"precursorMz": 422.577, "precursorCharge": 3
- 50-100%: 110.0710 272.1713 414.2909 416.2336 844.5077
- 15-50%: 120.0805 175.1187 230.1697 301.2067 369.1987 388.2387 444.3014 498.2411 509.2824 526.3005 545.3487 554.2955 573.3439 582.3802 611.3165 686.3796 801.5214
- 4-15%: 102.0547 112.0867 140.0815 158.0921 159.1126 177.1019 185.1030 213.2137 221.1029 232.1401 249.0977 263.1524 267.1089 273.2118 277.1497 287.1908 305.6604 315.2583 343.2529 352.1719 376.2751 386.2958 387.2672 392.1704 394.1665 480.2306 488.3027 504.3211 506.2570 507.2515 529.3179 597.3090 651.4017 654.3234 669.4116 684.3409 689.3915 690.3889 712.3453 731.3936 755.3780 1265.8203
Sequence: (+229.16)-AIPASVEHGR
Confidence: near certain
PTMs: a TMT 6/10/11-plex tag on the N-terminus
Intensity explained: 39%
Bonds covered: 9 of 9
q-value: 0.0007
From protein: 3 beta-hydroxysteroid dehydrogenase type 7 (HSD3B7, Q9H2F3)
Position in protein: 219-228
Neutral mass: 1264.709 Da
Stretches of unproven order: none
Annotated peaks: y1 = 175.12, y2 = 232.14, y3 = 369.20, y3++ = 185.10, y4 = 498.24, y5 = 597.31, y6 = 684.34, y7 = 755.38, b1 = 301.21, b2 = 414.29, b4 = 582.38, b5 = 669.41, y1-NH3 = 158.09, y3-NH3 = 352.17, y4-H2O = 480.23, b5-H2O = 651.40, a1 = 273.21, a2 = 386.30, immonium E = 102.05, immonium H = 110.07, immonium R-NH3 = 112.09, whole tag = 230.17

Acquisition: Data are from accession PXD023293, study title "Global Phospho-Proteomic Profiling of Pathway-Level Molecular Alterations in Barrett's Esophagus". The sample comes from Homo sapiens. Experimental condition: material: esophageal biopsy; multiplexed: Barrett's esophagus, paired adjacent normal and non-Barrett's control biopsies. Protein cleavage by trypsin. Instrument = Q Exactive HF-X. Fragments with a clear isotope pattern were recalculated as singly charged ions.